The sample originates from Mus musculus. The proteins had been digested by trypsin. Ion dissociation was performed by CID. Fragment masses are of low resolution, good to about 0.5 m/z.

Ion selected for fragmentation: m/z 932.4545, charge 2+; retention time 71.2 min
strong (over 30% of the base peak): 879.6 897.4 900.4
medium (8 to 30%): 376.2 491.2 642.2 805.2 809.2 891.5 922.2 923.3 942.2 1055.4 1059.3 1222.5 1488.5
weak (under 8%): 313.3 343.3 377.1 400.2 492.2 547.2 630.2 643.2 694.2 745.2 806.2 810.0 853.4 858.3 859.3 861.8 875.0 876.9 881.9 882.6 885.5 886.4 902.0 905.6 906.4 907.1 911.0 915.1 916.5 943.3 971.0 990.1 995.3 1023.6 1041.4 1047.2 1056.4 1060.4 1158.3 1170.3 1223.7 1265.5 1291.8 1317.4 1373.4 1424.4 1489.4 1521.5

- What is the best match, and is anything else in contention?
    [TMT6plex]-LGM[Oxidation]FDLHYC[Trioxidation]DK[TMT6plex] | 0.90

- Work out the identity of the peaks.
  923.3 (p-H2O^2+), 376.2 (y1), 1222.5 (b8), 491.2 (y2), 1488.5 (b10), 642.2 (y3), 809.2 (b5), 1055.4 (y6), 1059.3 (b7), 805.2 (y4), 922.2 (b6), 942.2 (y5), 1489.4 (b10 isotope), 694.2 (b4), 1170.3 (y7), 377.1 (y1 isotope), 547.2 (b3), 1317.4 (y8), 1223.7 (b8 isotope), 810.0 (b5 isotope), 1060.4 (b7 isotope), 1521.5 (y10), 943.3 (y5 isotope), 1373.4 (b9), 1041.4 (b7-H2O), 492.2 (y2 isotope), 1056.4 (y6 isotope), 806.2 (y4 isotope), 643.2 (y3 isotope)

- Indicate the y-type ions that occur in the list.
  y1, y2, y3, y4, y5, y6, y7, y8 and y10.